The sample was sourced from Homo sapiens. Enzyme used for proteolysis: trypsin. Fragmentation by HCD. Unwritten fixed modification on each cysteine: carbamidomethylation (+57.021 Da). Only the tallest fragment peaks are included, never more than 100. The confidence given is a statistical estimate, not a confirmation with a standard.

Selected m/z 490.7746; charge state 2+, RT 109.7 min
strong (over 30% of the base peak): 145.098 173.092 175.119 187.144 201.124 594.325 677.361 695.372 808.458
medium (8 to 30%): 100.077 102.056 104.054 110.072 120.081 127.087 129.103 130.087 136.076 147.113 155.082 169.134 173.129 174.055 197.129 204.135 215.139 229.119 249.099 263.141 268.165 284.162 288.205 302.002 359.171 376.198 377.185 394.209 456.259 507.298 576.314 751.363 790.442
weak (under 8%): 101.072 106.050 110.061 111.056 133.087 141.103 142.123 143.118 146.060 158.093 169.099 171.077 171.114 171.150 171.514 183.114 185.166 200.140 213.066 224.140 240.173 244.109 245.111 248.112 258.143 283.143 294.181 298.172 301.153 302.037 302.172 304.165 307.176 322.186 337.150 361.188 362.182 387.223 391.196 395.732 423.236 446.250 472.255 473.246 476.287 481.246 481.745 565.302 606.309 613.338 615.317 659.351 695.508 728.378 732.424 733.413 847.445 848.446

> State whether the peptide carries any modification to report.
Yes. On the peptide: oxidation to kynurenine on W7.

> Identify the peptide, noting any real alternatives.
ATITSLW(kyn)GK (confidence 0.90)

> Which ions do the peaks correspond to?
129.103 = y1-H2O, 130.087 = y1-NH3, 145.098 = a2, 147.113 = y1, 155.082 = b2-H2O, 173.092 = b2, 204.135 = y2, 268.165 = b3-H2O, 284.162 = int ITS-H2O, 302.172 = int ITS, 361.188 = int LW(kyn)G, 376.198 = y3-H2O, 377.185 = y3-NH3, 387.223 = b4, 391.196 = int SLW(kyn), 394.209 = y3, 395.732 = y7-H2O++, 446.250 = y8-H2O++, 507.298 = y4, 576.314 = y5-H2O, 594.325 = y5, 677.361 = y6-H2O, 695.372 = y6, 790.442 = y7-H2O, 808.458 = y7

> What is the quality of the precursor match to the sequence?
Using the theoretical m/z of 490.7742, one obtains an error of +0.8 ppm.

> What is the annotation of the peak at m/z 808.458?
Peak at m/z 808.458, assigned y7: the last 7 residues (ITSLWGK), charge 1+.

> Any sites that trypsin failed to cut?
Count: 0.